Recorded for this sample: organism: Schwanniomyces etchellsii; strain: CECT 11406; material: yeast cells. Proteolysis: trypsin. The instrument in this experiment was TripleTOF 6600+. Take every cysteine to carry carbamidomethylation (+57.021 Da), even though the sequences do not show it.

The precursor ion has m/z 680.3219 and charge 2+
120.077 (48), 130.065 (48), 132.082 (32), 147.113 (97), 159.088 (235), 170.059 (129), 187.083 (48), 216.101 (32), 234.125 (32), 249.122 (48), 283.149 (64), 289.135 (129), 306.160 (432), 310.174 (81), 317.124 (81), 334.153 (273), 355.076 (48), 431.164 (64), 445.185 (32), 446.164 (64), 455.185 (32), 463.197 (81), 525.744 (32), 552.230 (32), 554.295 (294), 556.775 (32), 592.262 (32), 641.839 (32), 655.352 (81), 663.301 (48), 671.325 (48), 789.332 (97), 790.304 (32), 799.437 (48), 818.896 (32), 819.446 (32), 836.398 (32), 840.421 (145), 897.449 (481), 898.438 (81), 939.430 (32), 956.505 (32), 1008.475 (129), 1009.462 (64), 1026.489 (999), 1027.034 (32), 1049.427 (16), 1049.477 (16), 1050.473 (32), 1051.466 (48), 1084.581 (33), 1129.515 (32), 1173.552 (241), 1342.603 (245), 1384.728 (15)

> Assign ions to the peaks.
{"y1 +K": 147.113, "y2 +Y": 310.174, "y4 +PF": 554.295, "y5 +T": 655.352, "y7 +GQ": 840.421, "y8 +G": 897.449, "y9 +E": 1026.489, "y10 +F": 1173.552, "b2 +WF": 334.153, "b3 +E": 463.197, "b9": 1050.473, "y9-H2O": 1008.475, "y9-NH3": 1009.462, "b3-H2O": 445.185, "b7-NH3": 789.332, "a2": 306.160, "precursor-H2O++": 671.325}

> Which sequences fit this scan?
WFEGGQTPFYK
Estimated probability: 99%

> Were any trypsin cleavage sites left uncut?
No, none.

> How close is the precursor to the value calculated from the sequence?
The calculated m/z equals 680.3220; accordingly, the error equals -0.2 ppm.

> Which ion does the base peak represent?
The signal at m/z 1026.489 corresponds to y9, namely the last 9 residues (EGGQTPFYK), charge 1+.